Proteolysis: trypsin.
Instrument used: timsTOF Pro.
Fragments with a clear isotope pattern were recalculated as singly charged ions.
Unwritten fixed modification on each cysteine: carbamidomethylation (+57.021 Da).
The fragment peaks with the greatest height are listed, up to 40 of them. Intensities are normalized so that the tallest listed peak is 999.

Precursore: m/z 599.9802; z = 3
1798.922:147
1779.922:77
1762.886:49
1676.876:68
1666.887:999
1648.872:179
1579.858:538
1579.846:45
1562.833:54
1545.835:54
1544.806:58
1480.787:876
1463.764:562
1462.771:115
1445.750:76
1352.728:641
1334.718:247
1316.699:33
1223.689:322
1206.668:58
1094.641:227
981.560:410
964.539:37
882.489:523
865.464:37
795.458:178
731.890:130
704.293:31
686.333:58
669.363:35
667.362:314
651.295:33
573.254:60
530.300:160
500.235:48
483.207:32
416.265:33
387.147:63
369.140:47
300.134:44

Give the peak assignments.
y3: 416.265
y4: 530.300
y5: 667.362
y6: 795.458
y7: 882.489
y8: 981.560
y9: 1094.641
y10: 1223.689
y11: 1352.728
y12: 1480.787
y13: 1579.858
y14: 1666.887
b6: 704.293
y7-NH3: 865.464
y8-NH3: 964.539
y10-NH3: 1206.668
y11-H2O: 1334.718
y12-H2O: 1462.771
y12-NH3: 1463.764
y12-H2O^2: 731.890
y13-NH3: 1562.833
y14-H2O: 1648.872
b3-H2O: 300.134
internal QEEI: 500.235

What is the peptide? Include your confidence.
MSVQEEIVSKHNQLR
How sure: 0.99
Competing matches: none

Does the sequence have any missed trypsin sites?
Yes: after K10 (1 in all).

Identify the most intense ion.
m/z 1666.887 is due to y14, that is, the last 14 residues (SVQEEIVSKHNQLR), charge 1+.

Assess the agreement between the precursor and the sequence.
Compared with the calculated m/z (599.9807), the error amounts to -0.9 ppm.